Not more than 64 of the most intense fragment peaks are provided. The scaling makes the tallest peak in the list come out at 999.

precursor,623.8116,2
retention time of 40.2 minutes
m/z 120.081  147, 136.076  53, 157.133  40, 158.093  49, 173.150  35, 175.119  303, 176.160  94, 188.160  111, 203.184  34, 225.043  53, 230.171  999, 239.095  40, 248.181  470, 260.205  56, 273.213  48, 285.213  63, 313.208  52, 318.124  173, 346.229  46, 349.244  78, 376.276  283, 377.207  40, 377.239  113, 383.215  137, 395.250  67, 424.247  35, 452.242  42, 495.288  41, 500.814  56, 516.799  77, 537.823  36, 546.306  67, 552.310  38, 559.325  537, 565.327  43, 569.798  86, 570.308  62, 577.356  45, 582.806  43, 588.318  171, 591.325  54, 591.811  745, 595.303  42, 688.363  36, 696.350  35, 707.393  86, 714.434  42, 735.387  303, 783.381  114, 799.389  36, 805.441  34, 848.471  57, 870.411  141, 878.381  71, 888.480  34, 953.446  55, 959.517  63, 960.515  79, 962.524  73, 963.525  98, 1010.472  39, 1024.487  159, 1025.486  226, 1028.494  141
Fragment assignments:
mz,ion
230.17,intact tag
591.81,prec-64^2
175.12,y1
735.39,b5-64
318.12,y2-17
588.32,b4-64
120.08,F immonium
870.41,y7
783.38,y6
848.47,b6-64
158.09,y1-17
595.30,y4
377.21,b1
799.39,b5
696.35,y5
Proposed sequence: (tmt)-M(ox)SSTFIC(cam)R
Probability: 0.90
Could also be: nothing close
Modifications: a TMT 6/10/11-plex tag on the N-terminus, oxidation on M1 and carbamidomethylation on C7
Bond coverage: 6 of 7
Residues whose order the peaks leave open: I6-C7

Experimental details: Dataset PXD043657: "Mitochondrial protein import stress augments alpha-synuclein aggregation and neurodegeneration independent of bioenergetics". The sample material stems from Mus musculus. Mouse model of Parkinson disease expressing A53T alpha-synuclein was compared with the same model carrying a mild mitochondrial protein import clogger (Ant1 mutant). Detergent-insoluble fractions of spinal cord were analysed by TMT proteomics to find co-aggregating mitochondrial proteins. Sample conditions: material: spinal cord, Triton X-100 insoluble fraction; extract: 0.5% Triton X-100 insoluble fraction. Enzyme used for proteolysis: trypsin. MS instrument: Orbitrap Fusion Lumos.